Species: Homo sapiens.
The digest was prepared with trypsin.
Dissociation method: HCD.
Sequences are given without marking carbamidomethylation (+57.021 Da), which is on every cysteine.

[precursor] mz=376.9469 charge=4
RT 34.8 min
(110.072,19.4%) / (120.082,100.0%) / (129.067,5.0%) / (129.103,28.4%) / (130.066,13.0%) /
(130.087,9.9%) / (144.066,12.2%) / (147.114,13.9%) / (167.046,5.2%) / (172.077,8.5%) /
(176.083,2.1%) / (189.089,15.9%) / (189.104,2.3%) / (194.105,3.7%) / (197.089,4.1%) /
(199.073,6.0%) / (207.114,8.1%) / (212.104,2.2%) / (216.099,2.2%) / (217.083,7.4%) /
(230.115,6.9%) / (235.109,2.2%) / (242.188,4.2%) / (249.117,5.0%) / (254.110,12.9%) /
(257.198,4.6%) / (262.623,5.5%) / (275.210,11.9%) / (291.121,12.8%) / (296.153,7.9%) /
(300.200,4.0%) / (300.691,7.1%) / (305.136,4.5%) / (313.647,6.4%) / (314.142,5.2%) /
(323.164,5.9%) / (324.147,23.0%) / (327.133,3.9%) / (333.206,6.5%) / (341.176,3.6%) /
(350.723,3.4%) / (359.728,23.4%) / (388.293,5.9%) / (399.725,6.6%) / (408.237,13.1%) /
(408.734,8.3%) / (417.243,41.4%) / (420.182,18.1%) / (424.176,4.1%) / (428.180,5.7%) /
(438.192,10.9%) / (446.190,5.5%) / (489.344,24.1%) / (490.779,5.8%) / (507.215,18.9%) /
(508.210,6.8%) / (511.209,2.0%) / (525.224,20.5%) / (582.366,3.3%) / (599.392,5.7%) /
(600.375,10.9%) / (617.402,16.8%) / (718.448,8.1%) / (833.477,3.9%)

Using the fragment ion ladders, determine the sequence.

The precursor at m/z 376.9469 with charge 4+ has a neutral mass of 1503.758 Da.

The y-ion series, read from the C-terminus, with a start of 19.018 (water plus a proton):
y1 147.114: +128.096 = K
y2 275.210: +128.096 = K
y3 388.293: +113.083 = L/I
y4 489.344: +101.051 = T
y5 617.402: +128.058 = Q
y6 718.448: +101.046 = T
y7 833.477: +115.029 = D
MH+ exceeds the last y ion by 671.29, corresponding to unidentified residues

We read the b series from the N-terminus, starting from a proton (1.007):
b2 324.147: +323.140 = a gap (could be H + W, in either order)
b3 438.192: +114.045 = N
b4 525.224: +87.032 = S

Across the two ladders, b 525.224 to the complement of y 833.477: 147.07 = F

The steps fix <gap 323.140>NSFDTQTLKK, where a mass stands for residues that they leave open. Mass does not tell L from I, so L stands for either.

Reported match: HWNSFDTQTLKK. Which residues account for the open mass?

323.140 = HW (calculated 323.138)
Whole peptide: calculated 1503.747 Da, measured 1503.758.

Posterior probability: 99%
Fragment assignments: imm(F) at 120.082 | y7++ at 417.243 | y1-H2O at 129.103 | y4 at 489.344 | y6++ at 359.728 | b2 at 324.147 | b4 at 525.224 | imm(H) at 110.072 | b4-H2O at 507.215 | b3-H2O at 420.182 | y5 at 617.402 | DT-CO internal at 189.089 | y1 at 147.114 | y7-H2O++ at 408.237 | b4-H2O++ at 254.110 | y2 at 275.210 | y5-NH3 at 600.375 | b3 at 438.192 | y1-NH3 at 130.087 | y7-NH3++ at 408.734 | SF-CO internal at 207.114 | y6 at 718.448 | a2 at 296.153 | DT internal at 217.083 | y5-NH3++ at 300.691 | TQ internal at 230.115 | DT-H2O internal at 199.073 | y3 at 388.293 | y8++ at 490.779 | y5-H2O at 599.392 | DTQT internal at 446.190 | y2-H2O at 257.198 | LK internal at 242.188 | y5-H2O++ at 300.200 | y7 at 833.477 | y6-H2O++ at 350.723 | TQ-H2O internal at 212.104 | SF internal at 235.109